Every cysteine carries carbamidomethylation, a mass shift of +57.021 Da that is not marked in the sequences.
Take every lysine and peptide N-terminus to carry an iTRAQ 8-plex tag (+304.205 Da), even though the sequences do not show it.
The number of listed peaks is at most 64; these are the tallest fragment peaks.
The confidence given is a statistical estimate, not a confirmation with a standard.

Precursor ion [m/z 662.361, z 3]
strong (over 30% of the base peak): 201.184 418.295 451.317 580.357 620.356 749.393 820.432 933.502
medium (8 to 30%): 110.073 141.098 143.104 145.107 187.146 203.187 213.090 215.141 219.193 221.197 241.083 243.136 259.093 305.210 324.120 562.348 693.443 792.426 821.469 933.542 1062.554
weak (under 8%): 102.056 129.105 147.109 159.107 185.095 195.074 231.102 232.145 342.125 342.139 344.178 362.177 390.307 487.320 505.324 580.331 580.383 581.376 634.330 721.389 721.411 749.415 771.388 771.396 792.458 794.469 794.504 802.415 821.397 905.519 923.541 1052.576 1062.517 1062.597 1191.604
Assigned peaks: 451.32 = y1 +K, 580.36 = y2 +E, 693.44 = y3 +L, 794.50 = y4 +T, 923.54 = y5 +E, 1052.58 = y6 +E, 418.30 = b1 +L, 505.32 = b2 +S, 620.36 = b3 +D, 749.39 = b4 +E, 820.43 = b5 +A, 933.50 = b6 +I, 1062.55 = b7 +E, 1191.60 = b8 +E, 562.35 = y2-H2O, 905.52 = y5-H2O, 487.32 = b2-H2O, 802.42 = b5-H2O, 390.31 = a1, 241.08 = int(EE-H2O), 259.09 = int(EE), 344.18 = int(ETL), 102.06 = immonium E, 305.21 = cleaved tag
Peptide call: LSDEAIEETLEK
Confidence: confident, 99%
Molecular formula: C72[13C]14H145N19[15N]2O31; Bond coverage: 11 of 11; Order taken from the database: none

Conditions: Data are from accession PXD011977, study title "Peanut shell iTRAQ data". The sample was sourced from Arachis hypogaea. Conditions of this sample: run type: fraction series; material: shell; extract: high-pH reversed-phase peptide fraction; itraq channels: mixed treatment conditions. The proteins were cleaved with trypsin. What were the spectra measured on? TripleTOF 5600.